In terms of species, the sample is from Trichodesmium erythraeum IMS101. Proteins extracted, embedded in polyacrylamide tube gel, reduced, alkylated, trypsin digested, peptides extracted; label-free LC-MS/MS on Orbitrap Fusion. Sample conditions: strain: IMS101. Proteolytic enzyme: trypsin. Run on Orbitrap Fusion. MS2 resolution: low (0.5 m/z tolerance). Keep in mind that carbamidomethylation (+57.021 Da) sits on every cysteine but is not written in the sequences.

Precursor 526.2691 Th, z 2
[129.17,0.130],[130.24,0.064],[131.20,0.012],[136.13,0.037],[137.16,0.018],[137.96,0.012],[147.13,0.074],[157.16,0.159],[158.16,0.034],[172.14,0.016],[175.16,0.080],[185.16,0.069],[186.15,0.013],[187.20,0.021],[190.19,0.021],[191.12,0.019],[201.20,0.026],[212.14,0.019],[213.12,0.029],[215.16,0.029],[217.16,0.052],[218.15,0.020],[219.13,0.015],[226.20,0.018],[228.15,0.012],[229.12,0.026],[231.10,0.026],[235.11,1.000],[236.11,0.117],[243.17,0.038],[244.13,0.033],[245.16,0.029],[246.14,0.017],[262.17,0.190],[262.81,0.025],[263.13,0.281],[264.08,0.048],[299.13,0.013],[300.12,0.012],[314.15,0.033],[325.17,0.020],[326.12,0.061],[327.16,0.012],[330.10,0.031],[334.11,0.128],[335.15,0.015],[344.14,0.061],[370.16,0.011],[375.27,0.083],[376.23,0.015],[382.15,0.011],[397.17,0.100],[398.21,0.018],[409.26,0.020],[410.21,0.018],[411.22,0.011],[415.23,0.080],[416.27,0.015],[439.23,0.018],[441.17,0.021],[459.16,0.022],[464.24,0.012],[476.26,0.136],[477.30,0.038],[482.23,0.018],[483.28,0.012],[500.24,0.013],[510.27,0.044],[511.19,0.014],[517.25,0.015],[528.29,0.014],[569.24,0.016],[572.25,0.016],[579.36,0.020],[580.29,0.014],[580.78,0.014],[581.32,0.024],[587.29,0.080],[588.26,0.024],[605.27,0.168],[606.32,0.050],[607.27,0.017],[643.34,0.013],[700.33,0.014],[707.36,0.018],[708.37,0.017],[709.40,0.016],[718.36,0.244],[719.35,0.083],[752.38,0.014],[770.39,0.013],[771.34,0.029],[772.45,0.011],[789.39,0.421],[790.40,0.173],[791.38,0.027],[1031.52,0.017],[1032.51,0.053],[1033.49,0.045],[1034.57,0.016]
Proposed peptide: DFALETIDK [almost certain, 99%]
Molecular formula: C47H74N10O17 | Monoisotopic mass: 1050.5233 Da | Mass error: +0.3 ppm | Share of listed intensity explained: 60% | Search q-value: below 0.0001 | Source protein: Isoleucine--tRNA ligase (ileS, Q10YK7) | Location: 131-139 | Taxon: Trichodesmium erythraeum | Precursor neutral mass: 1050.524 Da | Residues whose order the peaks leave open: D1-F2
Matched peaks: y1-18 = 129.17, y1 = 147.13, a2 = 235.11, y2 = 262.17, b2 = 263.13, b3 = 334.11, y3 = 375.27, y3 isotope = 376.23, y4-17 = 459.16, y4 = 476.26, y4 isotope = 477.30, y5-18 = 587.29, y5 = 605.27, y5 isotope = 606.32, y6 = 718.36, y6 isotope = 719.35, y7-18 = 771.34, y7 = 789.39, b7 = 790.40, b7 isotope = 791.38